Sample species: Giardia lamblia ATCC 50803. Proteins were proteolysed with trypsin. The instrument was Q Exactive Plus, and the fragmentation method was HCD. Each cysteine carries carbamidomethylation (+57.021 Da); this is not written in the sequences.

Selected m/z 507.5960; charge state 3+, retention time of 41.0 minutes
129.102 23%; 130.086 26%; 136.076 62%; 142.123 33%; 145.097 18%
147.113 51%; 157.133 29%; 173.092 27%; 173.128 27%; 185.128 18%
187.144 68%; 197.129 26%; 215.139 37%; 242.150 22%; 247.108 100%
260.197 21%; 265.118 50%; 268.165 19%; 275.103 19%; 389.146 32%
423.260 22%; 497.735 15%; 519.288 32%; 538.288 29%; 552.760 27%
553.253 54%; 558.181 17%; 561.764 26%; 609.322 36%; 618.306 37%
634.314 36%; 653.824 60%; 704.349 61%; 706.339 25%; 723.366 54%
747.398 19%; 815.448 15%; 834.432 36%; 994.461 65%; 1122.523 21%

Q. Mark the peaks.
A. 147.113 is y(1) +K | 519.288 is y(4) +ESR | 634.314 is y(5) +D | 747.398 is y(6) +L | 834.432 is y(7) +S | 994.461 is y(8) +C | 497.735 is y(8)++ | 1122.523 is y(9) +Q | 561.764 is y(9)++ | 618.306 is y(10)++ +L | 653.824 is y(11)++ +A | 704.349 is y(12)++ +T | 215.139 is b(2) +IT | 129.102 is y(1)-H2O | 130.086 is y(1)-NH3 | 552.760 is y(9)-H2O++ | 553.253 is y(9)-NH3++ | 197.129 is b(2)-H2O | 268.165 is b(3)-H2O | 187.144 is a(2) | 145.097 is int. TA-CO | 157.133 is int. AL-CO | 173.092 is int. TA | 185.128 is int. AL | 242.150 is int. LQ

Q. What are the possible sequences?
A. ITALQCSLDESRK - 99%
Another precursor seems to contribute: EYNADYLK, charge 2, m/z 508.24; its peaks: 260.197 is y(2) | 423.260 is y(3) | 538.288 is y(4) | 609.322 is y(5) | 723.366 is y(6)